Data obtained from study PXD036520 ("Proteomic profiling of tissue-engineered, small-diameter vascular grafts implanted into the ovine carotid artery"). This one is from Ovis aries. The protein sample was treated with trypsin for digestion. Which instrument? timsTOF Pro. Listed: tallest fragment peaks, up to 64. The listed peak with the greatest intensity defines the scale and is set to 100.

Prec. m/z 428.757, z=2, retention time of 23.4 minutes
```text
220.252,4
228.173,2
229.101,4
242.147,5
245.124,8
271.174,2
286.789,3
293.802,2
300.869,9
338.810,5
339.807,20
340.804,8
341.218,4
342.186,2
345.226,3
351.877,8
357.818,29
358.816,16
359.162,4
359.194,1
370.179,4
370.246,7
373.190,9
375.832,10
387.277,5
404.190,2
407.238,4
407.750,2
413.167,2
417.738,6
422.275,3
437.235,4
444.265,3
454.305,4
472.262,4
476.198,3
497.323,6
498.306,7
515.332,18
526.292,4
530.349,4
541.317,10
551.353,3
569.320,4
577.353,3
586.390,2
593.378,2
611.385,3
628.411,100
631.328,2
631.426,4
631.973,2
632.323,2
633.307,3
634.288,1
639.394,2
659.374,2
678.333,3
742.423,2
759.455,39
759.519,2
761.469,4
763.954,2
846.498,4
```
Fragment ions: 628.411 (y5), 759.455 (y6), 515.332 (y4), 541.317 (a5), 373.190 (internal MLQ), 370.246 (y3-NH3), 498.306 (y4-NH3), 497.323 (y4-H2O), 387.277 (y3), 341.218 (internal LQV), 229.101 (b2), 454.305 (internal LQVI), 472.262 (internal MLQV), 569.320 (b5), 611.385 (y5-NH3), 342.186 (b3), 742.423 (y6-NH3), 271.174 (y2-NH3)
Candidate sequences:
- PMLQVIR [high]
Modified residues: none
Chemical formula: C38H69N11O9S
Calculated monoisotopic mass: 855.5000 Da
Share of listed intensity explained: 51%
Cleavages seen: 5 of 6
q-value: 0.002
Residues whose order the peaks leave open: I6-R7